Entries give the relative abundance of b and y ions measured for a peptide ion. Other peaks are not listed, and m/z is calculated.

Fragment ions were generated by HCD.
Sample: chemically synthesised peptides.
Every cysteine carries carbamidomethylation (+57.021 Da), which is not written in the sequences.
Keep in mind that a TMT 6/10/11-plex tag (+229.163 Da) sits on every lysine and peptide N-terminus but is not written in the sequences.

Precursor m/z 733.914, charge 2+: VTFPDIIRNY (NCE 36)
182.081 3 y1
296.124 6 y2
329.239 61 b1
430.286 45 b2
452.225 9 y3
565.309 6 y4
577.355 47 b3
586.355 28 b8(2+)
643.377 10 b9(2+)
674.407 1 b4
678.393 90 y5
789.434 100 b5
793.420 3 y6
890.473 26 y7
902.518 30 b6
1015.603 9 b7
1037.542 13 y8
1138.589 41 y9

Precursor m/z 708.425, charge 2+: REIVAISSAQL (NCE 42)
132.102 18 y1
260.160 8 y2
386.271 24 b1
399.755 100 b5(2+)
456.297 46 b6(2+)
499.813 62 b7(2+)
515.314 14 b2
543.329 35 b8(2+)
578.848 7 b9(2+)
628.398 18 b3
642.877 6 b10(2+)
727.466 23 b4
798.503 70 b5
911.588 15 b6
998.620 11 b7
1085.652 18 b8
1156.689 9 b9

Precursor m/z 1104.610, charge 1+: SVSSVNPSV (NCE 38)
205.118 4 y2
302.171 15 y3
317.202 52 b1
416.214 3 y4
416.271 40 b2
503.303 54 b3
590.335 100 b4
689.403 31 b5
803.446 37 b6
900.499 1 b7
987.531 1 b8

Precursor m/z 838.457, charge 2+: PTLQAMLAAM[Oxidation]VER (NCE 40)
175.119 100 y1
304.162 9 y2
403.230 21 y3
428.271 66 b2
541.355 43 b3
669.413 62 b4
740.450 88 b5
871.491 79 b6
984.575 28 b7
1055.612 30 b8
1126.649 17 b9

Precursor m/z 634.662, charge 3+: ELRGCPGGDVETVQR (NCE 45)
175.119 42 y1
303.178 7 y2
314.703 7 b3(2+)
343.213 4 b4(2+)
359.213 25 b1
402.246 5 y3
423.229 6 b5(2+)
471.755 1 b6(2+)
472.297 12 b2
500.266 3 b7(2+)
503.294 18 y4
528.777 5 b8(2+)
586.290 100 b9(2+)
628.398 1 b3
632.336 10 y5
635.824 11 b10(2+)
685.419 5 b4
700.346 19 b11(2+)
731.405 24 y6
750.869 3 b12(2+)
772.386 4 y14(2+)
845.450 1 b5
846.432 4 y7
903.453 6 y8
960.474 15 y9
1056.546 1 b8
1057.527 18 y10
1171.573 9 b9
1217.558 2 y11
1274.579 5 y12
1399.684 1 b11

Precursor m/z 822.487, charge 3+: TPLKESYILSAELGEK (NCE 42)
331.218 86 b1
376.276 100 y1
449.810 12 b4(2+)
505.318 25 y2
514.331 33 b5(2+)
541.355 9 b3
557.847 73 b6(2+)
562.340 83 y3
639.379 87 b7(2+)
675.424 42 y4
695.921 42 b8(2+)
752.463 16 b9(2+)
795.979 9 b10(2+)
804.466 19 y5
875.504 16 y6
896.019 6 b12(2+)
962.536 29 y7
1027.655 6 b5
1075.620 17 y8
1114.687 5 b6
1188.704 5 y9
1277.751 6 b7
1390.835 3 b8

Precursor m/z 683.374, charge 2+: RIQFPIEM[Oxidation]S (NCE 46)
106.050 5 y1
253.085 5 y2
386.271 28 b1
387.745 24 b4(2+)
436.271 100 b5(2+)
492.813 21 b6(2+)
499.355 27 b2
557.335 10 b7(2+)
627.414 30 b3
774.482 28 b4
871.535 6 b5
984.619 6 b6
1113.662 3 b7

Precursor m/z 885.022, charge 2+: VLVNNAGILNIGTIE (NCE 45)
148.060 8 y1
261.145 10 y2
329.239 51 b1
442.323 76 b2
541.391 48 b3
655.434 52 b4
769.477 43 b5
840.514 28 b6
897.536 100 b7
1010.620 13 b8
1123.704 3 b9
1237.747 2 b10